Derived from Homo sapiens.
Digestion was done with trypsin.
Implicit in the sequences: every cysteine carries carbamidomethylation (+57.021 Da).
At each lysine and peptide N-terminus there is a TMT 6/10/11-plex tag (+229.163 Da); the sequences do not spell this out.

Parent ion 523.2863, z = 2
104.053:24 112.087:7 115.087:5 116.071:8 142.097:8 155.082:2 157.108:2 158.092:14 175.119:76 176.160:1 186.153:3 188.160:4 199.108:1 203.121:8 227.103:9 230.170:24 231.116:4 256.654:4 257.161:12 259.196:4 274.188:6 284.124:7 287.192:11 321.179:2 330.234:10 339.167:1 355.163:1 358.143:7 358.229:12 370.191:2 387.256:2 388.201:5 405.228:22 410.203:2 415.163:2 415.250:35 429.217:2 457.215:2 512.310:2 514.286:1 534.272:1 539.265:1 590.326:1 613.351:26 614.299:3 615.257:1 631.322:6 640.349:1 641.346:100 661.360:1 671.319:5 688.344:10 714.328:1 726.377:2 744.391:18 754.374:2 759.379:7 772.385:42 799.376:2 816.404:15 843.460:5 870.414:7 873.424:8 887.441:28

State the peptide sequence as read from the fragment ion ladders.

The precursor m/z of 523.2863 at charge 2+ translates to a neutral mass of 1044.558 Da.

Beginning at water plus a proton (19.018), read the y ions from the C-terminus:
y1 175.119: +156.101 = R
y2 274.188: +99.069 = V
y3 405.228: +131.040 = M
y4 534.272: +129.044 = E
y5 631.322: +97.050 = P
y6 688.344: +57.022 = G
y7 759.379: +71.035 = A
What is left from the last y ion to MH+: 286.19 = G with the terminal +229.16

Reading the b ions from the N-terminus, with a proton (1.007) as the start:
b1 287.192: +286.185 = G with the terminal +229.16
b2 358.229: +71.037 = A
b3 415.250: +57.021 = G
b5 641.346: +226.096 = maybe E + P; order not shown
b6 772.385: +131.039 = M
Last b -> MH+ - H2O (whole peptide): 255.17 = maybe R + V; order not shown

matched_peptide = GAGPEMVR; calculated_mass = 1044.559 Da.

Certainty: near certain, 99%
Peak annotations: 175.119 is y1, 274.188 is y2, 405.228 is y3, 534.272 is y4, 631.322 is y5, 688.344 is y6, 759.379 is y7, 287.192 is b1, 358.229 is b2, 415.250 is b3, 641.346 is b5, 772.385 is b6, 157.108 is y1-H2O, 158.092 is y1-NH3, 257.161 is y2-NH3, 388.201 is y3-NH3, 614.299 is y5-NH3, 671.319 is y6-NH3, 754.374 is b6-H2O, 259.196 is a1, 330.234 is a2, 387.256 is a3, 613.351 is a5, 744.391 is a6, 514.286 is prec-H2O^2+, 155.082 is int GP, 199.108 is int PE-CO, 203.121 is int MV-CO, 227.103 is int PE, 231.116 is int MV, 284.124 is int GPE, 355.163 is int AGPE, 358.143 is int PEM, 415.163 is int GPEM, 457.215 is int PEMV, 104.053 is immonium M, 112.087 is immonium R-NH3, 230.170 is cleaved tag